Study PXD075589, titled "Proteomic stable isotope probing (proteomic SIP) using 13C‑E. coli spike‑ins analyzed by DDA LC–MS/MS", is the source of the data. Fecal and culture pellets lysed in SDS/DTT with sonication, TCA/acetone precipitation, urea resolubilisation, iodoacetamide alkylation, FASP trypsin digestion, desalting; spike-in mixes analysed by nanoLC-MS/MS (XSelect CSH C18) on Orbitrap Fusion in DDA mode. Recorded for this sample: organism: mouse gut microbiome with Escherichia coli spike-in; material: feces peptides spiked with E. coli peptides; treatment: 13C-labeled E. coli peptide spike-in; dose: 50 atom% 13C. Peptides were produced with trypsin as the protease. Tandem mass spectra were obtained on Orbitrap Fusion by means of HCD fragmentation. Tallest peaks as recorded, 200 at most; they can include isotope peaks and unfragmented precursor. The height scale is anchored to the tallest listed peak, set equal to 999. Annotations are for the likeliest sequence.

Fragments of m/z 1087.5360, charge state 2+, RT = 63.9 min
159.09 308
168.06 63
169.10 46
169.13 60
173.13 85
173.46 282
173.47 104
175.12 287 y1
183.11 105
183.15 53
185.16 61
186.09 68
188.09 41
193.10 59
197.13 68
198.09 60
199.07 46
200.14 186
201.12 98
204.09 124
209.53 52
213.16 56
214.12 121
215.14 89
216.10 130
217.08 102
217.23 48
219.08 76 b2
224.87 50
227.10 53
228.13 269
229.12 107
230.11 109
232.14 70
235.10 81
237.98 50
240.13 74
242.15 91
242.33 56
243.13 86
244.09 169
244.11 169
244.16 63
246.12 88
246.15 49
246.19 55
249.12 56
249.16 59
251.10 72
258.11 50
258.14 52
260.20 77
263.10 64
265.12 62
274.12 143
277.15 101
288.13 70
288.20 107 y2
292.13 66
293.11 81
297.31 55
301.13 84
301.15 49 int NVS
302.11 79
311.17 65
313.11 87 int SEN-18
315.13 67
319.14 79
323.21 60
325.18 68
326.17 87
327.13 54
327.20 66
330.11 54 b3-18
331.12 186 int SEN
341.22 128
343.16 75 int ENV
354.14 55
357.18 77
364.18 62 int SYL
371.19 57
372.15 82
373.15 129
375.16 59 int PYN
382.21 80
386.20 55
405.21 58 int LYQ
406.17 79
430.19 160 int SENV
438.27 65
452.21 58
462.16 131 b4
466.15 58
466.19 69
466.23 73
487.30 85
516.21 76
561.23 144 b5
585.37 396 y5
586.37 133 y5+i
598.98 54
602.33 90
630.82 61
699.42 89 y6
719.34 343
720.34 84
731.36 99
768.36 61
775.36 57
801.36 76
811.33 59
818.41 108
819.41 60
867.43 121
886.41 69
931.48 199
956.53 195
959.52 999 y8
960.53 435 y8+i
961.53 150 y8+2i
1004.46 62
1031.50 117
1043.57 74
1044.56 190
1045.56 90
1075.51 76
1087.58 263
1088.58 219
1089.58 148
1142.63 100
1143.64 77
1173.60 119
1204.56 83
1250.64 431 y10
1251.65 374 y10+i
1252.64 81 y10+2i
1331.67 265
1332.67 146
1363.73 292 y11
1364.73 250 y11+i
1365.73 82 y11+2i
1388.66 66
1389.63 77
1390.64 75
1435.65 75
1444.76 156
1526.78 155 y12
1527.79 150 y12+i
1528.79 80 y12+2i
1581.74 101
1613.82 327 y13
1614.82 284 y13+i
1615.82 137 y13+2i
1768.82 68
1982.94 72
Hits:
#1 MSENVSYLYQPYNPSILR 99%
Calculated mass: 2173.0514 Da | Precursor error: +2.8 ppm | Explained intensity: 35% | Bond coverage: 11 of 17 | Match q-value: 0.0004 | Order not fixed by the main ion series: M1-S2, E3-N4, Y9-Q10, P11-Y12, P14-I16
Another precursor seems to contribute: WNTDNTLGTEITVEDQLAR, charge 2, m/z 1088.53; its peaks: y2 246.15, b2 301.13, y4 487.30, y5 602.33, y6 731.36, y8 931.48, y9 1044.56, y10 1173.60, y12 1331.67, y13 1444.76